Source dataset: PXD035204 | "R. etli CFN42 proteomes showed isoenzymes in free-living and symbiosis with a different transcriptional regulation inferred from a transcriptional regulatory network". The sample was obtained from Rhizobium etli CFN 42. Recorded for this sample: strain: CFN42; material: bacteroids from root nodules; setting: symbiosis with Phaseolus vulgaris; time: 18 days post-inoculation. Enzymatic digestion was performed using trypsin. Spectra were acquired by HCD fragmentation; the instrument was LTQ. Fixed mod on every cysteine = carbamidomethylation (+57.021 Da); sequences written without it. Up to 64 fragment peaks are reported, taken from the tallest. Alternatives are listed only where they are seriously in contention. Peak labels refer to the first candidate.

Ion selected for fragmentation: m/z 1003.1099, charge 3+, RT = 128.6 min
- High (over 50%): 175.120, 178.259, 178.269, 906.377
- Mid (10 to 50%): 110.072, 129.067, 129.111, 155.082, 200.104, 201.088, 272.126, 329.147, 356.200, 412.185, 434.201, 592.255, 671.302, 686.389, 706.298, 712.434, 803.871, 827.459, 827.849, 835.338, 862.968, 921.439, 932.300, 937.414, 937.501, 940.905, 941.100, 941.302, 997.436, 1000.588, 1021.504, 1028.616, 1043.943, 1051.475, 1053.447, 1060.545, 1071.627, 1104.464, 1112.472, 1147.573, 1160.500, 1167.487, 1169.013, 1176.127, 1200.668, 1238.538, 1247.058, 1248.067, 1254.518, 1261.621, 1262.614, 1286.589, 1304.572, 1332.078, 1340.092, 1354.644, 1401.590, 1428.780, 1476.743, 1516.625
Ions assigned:
* 110.07 = Imm-H
* 129.07 = b2
* 175.12 = y1
* 200.10 = b3
* 201.09 = internal AE
* 272.13 = internal AAE
* 329.15 = b4
* 592.26 = y5
* 671.30 = b8
* 706.30 = y6
* 803.87 = b16^2+
* 835.34 = y7
* 906.38 = y8
* 921.44 = b10
* 997.44 = prec-17^3+
* 1043.94 = y18^2+
* 1051.48 = b20^2+
* 1053.45 = y9
* 1112.47 = y19^2+
* 1160.50 = y20-17^2+
* 1167.49 = y10
* 1169.01 = y20^2+
* 1238.54 = y22-17^2+
* 1247.06 = y22^2+
* 1254.52 = y11
* 1304.57 = y23^2+
* 1340.09 = y24^2+
* 1354.64 = b14
* 1401.59 = y12
* 1516.63 = y13
Peptide: GAAEADGVIHTAFNHDFSNFAENCAADR - 99%
PTMs: only the fixed ones
Calculated mass: 3006.2951 Da
Mass error: +4.2 ppm
Matched intensity: 48%
Bond coverage: 19 of 27
Protein: Nucleoside-diphosphate-sugar epimerase dehydratase protein (RHE_CH02628, Q2K6Y6)
Location: 61-88
Taxon: Rhizobium etli
Order not fixed by the main ion series: G1-A2, G7-V8, T11-N14, C24-D27